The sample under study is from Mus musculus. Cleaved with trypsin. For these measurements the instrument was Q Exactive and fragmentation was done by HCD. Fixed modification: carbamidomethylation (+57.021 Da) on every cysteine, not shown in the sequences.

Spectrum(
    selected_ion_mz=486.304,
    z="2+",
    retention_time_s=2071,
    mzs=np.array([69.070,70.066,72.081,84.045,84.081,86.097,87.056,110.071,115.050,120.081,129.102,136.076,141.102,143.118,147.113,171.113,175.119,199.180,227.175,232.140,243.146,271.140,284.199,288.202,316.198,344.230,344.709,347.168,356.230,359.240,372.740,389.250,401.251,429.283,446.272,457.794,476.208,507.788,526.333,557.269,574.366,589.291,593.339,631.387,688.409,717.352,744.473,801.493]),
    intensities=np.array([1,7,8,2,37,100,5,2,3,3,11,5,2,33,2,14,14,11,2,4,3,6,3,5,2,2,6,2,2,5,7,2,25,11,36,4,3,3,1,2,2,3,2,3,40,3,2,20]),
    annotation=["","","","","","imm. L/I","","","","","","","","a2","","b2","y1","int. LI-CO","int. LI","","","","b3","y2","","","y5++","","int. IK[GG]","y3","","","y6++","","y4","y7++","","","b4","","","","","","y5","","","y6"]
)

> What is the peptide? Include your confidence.
GLIK[GG]SAIR [0.99]

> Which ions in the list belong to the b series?
b2, b3 and b4.

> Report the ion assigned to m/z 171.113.
m/z 171.113: b2, the first 2 residues (GL), charge 1+.